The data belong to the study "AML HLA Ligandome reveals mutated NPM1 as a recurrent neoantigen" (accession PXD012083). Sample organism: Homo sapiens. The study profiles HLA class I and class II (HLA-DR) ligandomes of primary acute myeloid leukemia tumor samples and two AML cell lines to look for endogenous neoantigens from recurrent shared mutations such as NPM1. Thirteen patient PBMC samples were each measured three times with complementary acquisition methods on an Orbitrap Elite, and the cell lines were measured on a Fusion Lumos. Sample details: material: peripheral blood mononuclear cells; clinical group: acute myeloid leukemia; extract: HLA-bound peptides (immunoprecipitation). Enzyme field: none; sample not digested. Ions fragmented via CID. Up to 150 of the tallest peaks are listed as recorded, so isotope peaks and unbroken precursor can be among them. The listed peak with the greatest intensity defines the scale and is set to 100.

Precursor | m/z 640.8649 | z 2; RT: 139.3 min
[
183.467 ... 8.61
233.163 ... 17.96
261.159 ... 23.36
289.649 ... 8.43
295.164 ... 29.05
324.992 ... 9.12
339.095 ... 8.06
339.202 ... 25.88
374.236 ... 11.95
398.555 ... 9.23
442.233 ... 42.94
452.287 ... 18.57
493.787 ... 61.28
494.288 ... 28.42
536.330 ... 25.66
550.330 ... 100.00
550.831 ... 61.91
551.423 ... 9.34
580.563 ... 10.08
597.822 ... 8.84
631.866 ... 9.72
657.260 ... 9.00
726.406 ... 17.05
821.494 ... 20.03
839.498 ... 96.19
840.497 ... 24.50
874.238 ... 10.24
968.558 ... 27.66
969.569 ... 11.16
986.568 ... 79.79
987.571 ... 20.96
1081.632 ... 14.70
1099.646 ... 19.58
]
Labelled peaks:
295.164: y2 +IY
442.233: y3 +F
726.406: b6
839.498: b7 +L
986.568: b8 +F
493.787: b8++
1099.646: b9 +I
550.330: b9++
821.494: b7-H2O
968.558: b8-H2O
1081.632: b9-H2O
631.866: parent-H2O++
233.163: int(LF-CO)
261.159: int(LF)
494.288: b8++ isotope
550.831: b9++ isotope
840.497: b7 isotope
969.569: b8-H2O isotope
987.571: b8 isotope
Interpretation: EVVERILFIY (probable)
Modifications: none
Chemical formula: C62H97N13O16
Error: -1.9 ppm
Bonds covered: 4 of 9
Protein: TBC1 domain family member 13 (TBC1D13, Q9NVG8)
Location: 209-218
Stretches of unproven order: E1-I6